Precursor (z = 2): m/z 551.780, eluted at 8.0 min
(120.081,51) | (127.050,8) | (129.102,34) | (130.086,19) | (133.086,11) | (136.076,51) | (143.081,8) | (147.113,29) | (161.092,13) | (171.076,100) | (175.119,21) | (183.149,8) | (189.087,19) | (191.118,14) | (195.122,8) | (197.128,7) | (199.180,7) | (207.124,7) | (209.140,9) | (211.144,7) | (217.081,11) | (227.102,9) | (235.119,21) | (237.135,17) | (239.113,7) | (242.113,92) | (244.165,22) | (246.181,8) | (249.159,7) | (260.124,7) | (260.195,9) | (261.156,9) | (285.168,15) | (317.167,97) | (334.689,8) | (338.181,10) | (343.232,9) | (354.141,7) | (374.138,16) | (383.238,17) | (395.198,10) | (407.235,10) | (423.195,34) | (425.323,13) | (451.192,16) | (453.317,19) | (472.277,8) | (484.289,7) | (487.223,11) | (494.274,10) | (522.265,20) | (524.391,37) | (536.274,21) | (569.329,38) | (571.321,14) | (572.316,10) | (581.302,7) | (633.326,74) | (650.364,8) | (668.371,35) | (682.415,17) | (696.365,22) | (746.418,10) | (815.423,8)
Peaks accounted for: none
Match: no reliable match
Measured neutral mass: 1101.545 Da

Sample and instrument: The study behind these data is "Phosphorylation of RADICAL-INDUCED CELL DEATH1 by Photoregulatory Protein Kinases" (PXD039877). The sample material stems from Arabidopsis thaliana. Conditions of this sample: material: recombinant GST-RCD1 protein; treatment: in vitro kinase assay with GST-PPK3; extract: TiO2 phosphopeptide enrichment. Proteins were cut into peptides with trypsin. Fragmentation was carried out by HCD, with Q Exactive HF as the instrument.